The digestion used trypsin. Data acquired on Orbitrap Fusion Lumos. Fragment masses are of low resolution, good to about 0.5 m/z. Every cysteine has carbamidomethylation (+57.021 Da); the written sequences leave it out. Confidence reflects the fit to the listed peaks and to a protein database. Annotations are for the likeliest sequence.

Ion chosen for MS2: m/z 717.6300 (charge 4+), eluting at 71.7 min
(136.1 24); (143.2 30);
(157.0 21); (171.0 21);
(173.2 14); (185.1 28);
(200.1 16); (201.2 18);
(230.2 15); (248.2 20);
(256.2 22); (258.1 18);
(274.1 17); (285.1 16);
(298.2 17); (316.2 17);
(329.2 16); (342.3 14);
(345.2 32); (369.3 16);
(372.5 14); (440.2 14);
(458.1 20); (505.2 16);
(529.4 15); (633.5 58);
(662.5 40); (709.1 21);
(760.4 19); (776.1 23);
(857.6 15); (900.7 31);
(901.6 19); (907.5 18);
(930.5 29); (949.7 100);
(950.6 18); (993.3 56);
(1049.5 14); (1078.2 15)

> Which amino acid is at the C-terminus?
K (lysine).

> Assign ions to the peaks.
mz,ion
136.1,Y immonium
201.2,a2
248.2,y2
298.2,b3-H2O
316.2,b3
369.3,b4-H2O
440.2,b5-H2O
458.1,b5
505.2,y5
633.5,y18^3
662.5,y19^3 or y13^2
776.1,y15^2
857.6,y16^2
900.7,y17^2
930.5,y9
949.7,y18^2
993.3,y19^2
1049.5,y20^2 or b12-H2O
1078.2,y21^2

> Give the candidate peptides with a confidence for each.
#1 LDSAALAAGISPSYINAHGKPQSIGAETK, very high

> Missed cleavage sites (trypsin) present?
It has none.

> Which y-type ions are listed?
y2, y5, y9, y15, y16, y17, y18, y19 and y21.

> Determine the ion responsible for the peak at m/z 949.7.
The m/z 949.7 peak is y18^2, meaning the last 18 residues (PSYINAHGKPQSIGAETK), charge 2+.

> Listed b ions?
b3 and b5.